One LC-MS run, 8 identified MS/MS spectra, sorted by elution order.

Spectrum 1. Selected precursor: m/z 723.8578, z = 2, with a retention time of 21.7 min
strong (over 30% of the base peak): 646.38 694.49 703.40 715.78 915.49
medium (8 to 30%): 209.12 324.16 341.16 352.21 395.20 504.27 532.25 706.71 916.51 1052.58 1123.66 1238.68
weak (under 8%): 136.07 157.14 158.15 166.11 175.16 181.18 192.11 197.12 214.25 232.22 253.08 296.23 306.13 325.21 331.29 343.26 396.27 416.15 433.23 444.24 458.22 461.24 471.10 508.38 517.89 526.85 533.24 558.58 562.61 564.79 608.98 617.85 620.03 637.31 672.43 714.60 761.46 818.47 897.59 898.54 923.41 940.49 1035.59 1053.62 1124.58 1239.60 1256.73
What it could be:
  AHDAHPGTSELVGR, 0.99
PTMs: none; Formula: C60H95N21O21; Calculated mass: 1445.7011 Da; Measured neutral mass: 1445.701 Da
Peak assignments: 715.78 (precursor-NH3^2); 915.49 (y9); 324.16 (b3); 916.51 (y9 isotope); 209.12 (b2); 395.20 (b4); 504.27 (a5); 532.25 (b5); 1052.58 (y10); 1123.66 (y11); 1238.68 (y12); 620.03 (y12^2); 175.16 (y1); 818.47 (y8); 444.24 (y4); 181.18 (a2); 192.11 (b2-NH3); 306.13 (b3-H2O); 898.54 (y9-NH3); 526.85 (y10^2); 1053.62 (y10 isotope); 533.24 (b5 isotope); 232.22 (y2); 897.59 (y9-H2O); 1239.60 (y12 isotope); 296.23 (a3); 761.46 (y7); 1124.58 (y11 isotope); 396.27 (b4 isotope); 157.14 (y1-H2O); 214.25 (y2-H2O); 331.29 (y3); 1035.59 (y10-NH3)

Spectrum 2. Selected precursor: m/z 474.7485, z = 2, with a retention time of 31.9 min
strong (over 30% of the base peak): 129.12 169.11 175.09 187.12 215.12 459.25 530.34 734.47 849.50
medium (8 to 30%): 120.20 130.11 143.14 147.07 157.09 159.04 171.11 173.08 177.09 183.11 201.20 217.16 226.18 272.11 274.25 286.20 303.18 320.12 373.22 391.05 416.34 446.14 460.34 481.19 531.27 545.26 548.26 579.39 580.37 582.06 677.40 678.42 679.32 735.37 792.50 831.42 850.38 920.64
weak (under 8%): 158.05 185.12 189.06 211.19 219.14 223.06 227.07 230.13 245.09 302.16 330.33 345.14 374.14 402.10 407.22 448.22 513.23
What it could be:
  VDGFAGVQR, 0.99
PTMs: none; Formula: C41H65N13O13; Calculated mass: 947.4825 Da; Taxon: Mycolicibacterium smegmatis; Measured neutral mass: 947.482 Da
Peak assignments: 734.47 (y7); 530.34 (y5); 849.50 (y8); 459.25 (y4); 215.12 (b2); 175.09 (y1); 187.12 (a2); 272.11 (b3); 850.38 (y8 isotope); 531.27 (y5 isotope); 735.37 (y7 isotope); 286.20 (y2-NH3); 460.34 (y4 isotope); 303.18 (y2); 677.40 (y6); 831.42 (y8-H2O); 120.20 (immonium F); 157.09 (y1-H2O); 513.23 (y5-NH3); 230.13 (y4^2)

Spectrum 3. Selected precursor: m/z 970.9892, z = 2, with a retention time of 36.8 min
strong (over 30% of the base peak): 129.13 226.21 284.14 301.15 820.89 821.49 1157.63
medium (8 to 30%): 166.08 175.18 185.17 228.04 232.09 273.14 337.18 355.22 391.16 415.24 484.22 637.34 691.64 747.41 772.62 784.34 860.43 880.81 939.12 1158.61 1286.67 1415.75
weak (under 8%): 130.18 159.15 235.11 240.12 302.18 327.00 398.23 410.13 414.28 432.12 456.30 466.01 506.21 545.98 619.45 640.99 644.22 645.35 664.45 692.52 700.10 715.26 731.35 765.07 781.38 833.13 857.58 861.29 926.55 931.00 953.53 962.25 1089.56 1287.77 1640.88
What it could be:
  YHPKEEPSLIQIDSER, 0.99
PTMs: none; Formula: C85H133N23O29; Calculated mass: 1939.9640 Da; Taxon: Mycolicibacterium smegmatis; Measured neutral mass: 1939.964 Da
Peak assignments: 301.15 (b2); 820.89 (y14^2); 1157.63 (y10); 273.14 (a2); 1158.61 (y10 isotope); 391.16 (y3); 175.18 (y1); 1286.67 (y11); 1415.75 (y12); 772.62 (y13^2); 747.41 (y6); 784.34 (b6); 637.34 (b5-H2O); 860.43 (y7); 398.23 (b3); 1287.77 (y11 isotope); 861.29 (y7 isotope); 1640.88 (y14); 506.21 (y4); 619.45 (y5)

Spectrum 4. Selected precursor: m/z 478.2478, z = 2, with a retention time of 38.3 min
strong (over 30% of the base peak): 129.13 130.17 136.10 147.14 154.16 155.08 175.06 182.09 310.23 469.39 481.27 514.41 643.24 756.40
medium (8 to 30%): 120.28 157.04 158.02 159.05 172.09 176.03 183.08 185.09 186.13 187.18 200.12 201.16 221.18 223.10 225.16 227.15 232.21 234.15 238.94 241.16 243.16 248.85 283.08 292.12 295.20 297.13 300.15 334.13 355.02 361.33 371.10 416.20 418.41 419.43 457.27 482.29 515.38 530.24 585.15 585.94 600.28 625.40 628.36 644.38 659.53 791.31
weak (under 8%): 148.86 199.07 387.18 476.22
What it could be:
  QAIEGFYK, 0.99
PTMs: none; Formula: C45H66N10O13; Calculated mass: 954.4811 Da; Taxon: Mycolicibacterium smegmatis; Measured neutral mass: 954.481 Da
Peak assignments: 136.10 (immonium Y); 310.23 (y2); 129.13 (y1-H2O); 514.41 (y4); 643.24 (y5); 147.14 (y1); 469.39 (precursor-H2O^2); 481.27 (b5-H2O); 182.09 (b2-H2O); 756.40 (y6); 172.09 (a2); 295.20 (b3-H2O); 628.36 (b6-H2O); 457.27 (y3); 644.38 (y5 isotope); 515.38 (y4 isotope); 791.31 (b7-H2O); 200.12 (b2)

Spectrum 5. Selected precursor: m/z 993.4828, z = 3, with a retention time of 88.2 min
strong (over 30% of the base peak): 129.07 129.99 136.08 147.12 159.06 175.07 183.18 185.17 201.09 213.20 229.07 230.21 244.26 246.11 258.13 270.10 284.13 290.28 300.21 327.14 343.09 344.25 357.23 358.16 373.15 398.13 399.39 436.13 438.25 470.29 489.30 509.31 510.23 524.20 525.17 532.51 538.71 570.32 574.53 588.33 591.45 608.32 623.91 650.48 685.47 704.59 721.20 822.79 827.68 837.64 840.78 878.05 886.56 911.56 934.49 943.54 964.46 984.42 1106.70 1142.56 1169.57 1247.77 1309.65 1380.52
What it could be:
  LDEQPLAGVAVIVGDSETGTDAHDVGADAR, 0.90
PTMs: none; Formula: C124H200N36O49; Calculated mass: 2977.4265 Da; Measured neutral mass: 2977.427 Da
Peak assignments: 175.07 (y1); 246.11 (y2); 201.09 (a2); 358.16 (b3); 1106.70 (y23^2); 229.07 (b2); 943.54 (y19^2); 837.64 (y17^2); 588.33 (y6); 489.30 (y5); 1309.65 (b27^2)

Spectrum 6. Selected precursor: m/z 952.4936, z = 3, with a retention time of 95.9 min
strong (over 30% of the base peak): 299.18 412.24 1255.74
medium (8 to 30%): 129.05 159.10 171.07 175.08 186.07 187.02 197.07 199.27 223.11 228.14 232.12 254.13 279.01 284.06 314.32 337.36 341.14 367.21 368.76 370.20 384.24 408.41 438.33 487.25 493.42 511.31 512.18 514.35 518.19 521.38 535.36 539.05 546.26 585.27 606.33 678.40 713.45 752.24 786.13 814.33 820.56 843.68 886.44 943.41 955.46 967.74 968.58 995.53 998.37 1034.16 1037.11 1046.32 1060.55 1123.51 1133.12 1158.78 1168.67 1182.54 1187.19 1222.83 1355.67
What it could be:
  LGQIAGPDAVYVAGVGQHQMWAAQFIK, 0.90
PTMs: none; Formula: C131H199N35O35S; Calculated mass: 2854.4589 Da; Taxon: Mycolicibacterium smegmatis; Measured neutral mass: 2854.459 Da
Peak assignments: 299.18 (b3); 412.24 (b4); 1255.74 (b13); 886.44 (y16^2); 384.24 (a4); 171.07 (b2); 535.36 (y4); 1222.83 (y23^2); 159.10 (immonium W); 967.74 (y17^2); 1187.19 (y22^2); 1355.67 (b26^2); 606.33 (y5); 1158.78 (y21^2)

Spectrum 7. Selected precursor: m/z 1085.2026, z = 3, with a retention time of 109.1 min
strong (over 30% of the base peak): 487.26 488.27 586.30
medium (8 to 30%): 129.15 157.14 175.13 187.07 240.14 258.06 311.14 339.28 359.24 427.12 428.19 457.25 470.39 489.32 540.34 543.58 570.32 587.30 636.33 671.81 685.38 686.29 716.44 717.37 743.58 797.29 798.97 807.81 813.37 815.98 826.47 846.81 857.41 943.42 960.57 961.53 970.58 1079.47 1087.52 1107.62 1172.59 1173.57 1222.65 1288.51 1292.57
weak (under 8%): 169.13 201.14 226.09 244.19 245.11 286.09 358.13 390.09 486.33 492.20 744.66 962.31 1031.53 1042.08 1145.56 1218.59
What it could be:
  TMEEYTEIVDKLVGDIEAGEAFQVVPSQR, 0.90
PTMs: none; Formula: C142H225N35O50S; Calculated mass: 3252.5860 Da; Taxon: Mycolicibacterium smegmatis; Measured neutral mass: 3252.586 Da
Peak assignments: 487.26 (y4); 586.30 (y5); 488.27 (y4 isotope); 685.38 (y6); 175.13 (y1); 686.29 (y6 isotope); 157.14 (y1-H2O); 813.37 (y7); 960.57 (y8); 943.42 (y8-NH3); 1288.51 (y12); 244.19 (y4^2); 1031.53 (y9); 286.09 (y2-NH3); 390.09 (y3)

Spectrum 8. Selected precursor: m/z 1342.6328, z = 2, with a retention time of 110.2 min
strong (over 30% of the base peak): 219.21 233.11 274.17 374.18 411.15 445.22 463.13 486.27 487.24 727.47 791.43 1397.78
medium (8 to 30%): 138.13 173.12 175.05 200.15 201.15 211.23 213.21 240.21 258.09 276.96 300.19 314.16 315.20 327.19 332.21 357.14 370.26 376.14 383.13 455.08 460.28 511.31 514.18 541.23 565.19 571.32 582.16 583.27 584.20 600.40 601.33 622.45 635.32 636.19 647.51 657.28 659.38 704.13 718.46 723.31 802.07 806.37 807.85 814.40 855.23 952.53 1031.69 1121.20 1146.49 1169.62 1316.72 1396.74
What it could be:
  AM(ox)EDFLAGPENLFSILESAM(ox)PDVR, 0.90
PTMs: oxidation on M2 and oxidation on M20; Formula: C117H182N28O40S2; Calculated mass: 2683.2510 Da; Taxon: Mycolicibacterium smegmatis; Measured neutral mass: 2683.251 Da
Peak assignments: 274.17 (y2); 486.27 (y4); 791.43 (y7); 463.13 (b4); 445.22 (b4-H2O); 219.21 (b2); 175.05 (y1); 723.31 (b6); 582.16 (a5); 1146.49 (y10)

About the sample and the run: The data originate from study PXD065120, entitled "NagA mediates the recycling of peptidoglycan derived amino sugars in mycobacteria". Species: Mycolicibacterium smegmatis. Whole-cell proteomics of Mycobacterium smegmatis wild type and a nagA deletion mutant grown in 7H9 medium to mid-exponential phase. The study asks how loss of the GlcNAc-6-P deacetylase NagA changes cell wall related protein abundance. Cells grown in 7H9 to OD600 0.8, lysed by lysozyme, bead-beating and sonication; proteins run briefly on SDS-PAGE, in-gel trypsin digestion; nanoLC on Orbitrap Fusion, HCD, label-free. Sample details: material: whole cells; medium: Middlebrook 7H9; time: mid-exponential phase (OD600 0.8); genotype: nagA deletion mutant. Digestion: trypsin. The spectra were recorded on Orbitrap Fusion. Fragment masses are of low resolution, good to about 0.5 m/z.